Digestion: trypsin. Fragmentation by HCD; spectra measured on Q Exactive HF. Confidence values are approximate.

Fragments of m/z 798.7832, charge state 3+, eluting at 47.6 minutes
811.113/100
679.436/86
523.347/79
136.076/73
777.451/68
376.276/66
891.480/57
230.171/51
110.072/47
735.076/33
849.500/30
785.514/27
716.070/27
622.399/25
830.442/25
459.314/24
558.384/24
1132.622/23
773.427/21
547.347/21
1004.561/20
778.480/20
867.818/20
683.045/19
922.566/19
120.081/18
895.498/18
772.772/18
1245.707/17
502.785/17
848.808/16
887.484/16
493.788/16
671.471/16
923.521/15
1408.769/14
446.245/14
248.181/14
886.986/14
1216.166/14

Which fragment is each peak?
136.076 Imm-Y | 777.451 precursor-CH4SO^3 | 376.276 y1 | 891.480 b6 | 230.171 whole tag | 110.072 Imm-H | 849.500 y5 | 785.514 y5-CH4SO | 830.442 b12^2 | 459.314 y2-CH4SO | 558.384 y3-CH4SO | 1132.622 b8 | 773.427 b11^2 | 547.347 b3 | 1004.561 b7 | 922.566 y6-CH4SO | 120.081 Imm-F | 1245.707 b9 | 887.484 b13^2 iso1 | 493.788 y6^2 | 671.471 y4-CH4SO | 1408.769 b10 | 886.986 b13^2

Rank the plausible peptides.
{"(tmt)-AFVTQDIQLYHNLVM(ox)K(tmt)": 0.99}

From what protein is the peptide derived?
Selenoprotein M (Selenom, A0A0G2JZZ4), residues 57 to 72 (other genes whose proteins hold it: 1).

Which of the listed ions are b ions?
b3, b6, b7, b8, b9, b10, b11, b12 and b13.